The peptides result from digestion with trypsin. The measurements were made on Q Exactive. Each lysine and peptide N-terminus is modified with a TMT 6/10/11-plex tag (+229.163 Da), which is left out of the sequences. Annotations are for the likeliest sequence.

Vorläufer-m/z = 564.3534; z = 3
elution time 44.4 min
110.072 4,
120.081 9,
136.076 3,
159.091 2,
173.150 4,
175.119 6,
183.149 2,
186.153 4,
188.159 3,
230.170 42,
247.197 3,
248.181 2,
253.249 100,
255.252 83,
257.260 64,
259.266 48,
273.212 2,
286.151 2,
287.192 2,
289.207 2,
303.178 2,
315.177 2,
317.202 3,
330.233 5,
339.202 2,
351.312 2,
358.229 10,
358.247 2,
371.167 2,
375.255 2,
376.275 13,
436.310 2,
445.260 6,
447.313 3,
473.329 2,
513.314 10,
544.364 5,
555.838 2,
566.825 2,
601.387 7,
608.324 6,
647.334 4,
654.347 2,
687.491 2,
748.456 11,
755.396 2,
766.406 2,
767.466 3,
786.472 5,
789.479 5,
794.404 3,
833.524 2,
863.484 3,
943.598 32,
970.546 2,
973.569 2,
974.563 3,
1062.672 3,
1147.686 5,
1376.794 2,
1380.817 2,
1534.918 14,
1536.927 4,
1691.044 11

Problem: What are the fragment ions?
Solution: 120.08 is immonium F, 230.17 is tag ion, 330.23 is a1, 358.23 is b1, 358.25 is b2^2, 376.28 is y1, 447.31 is y2, 544.36 is y3, 601.39 is y4, 687.49 is a2, 748.46 is y5, 863.48 is y6, 943.60 is b4, 1147.69 is b6, 1691.04 is prec

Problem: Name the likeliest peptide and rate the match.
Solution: QKLDFGPAK
Match probability: 99%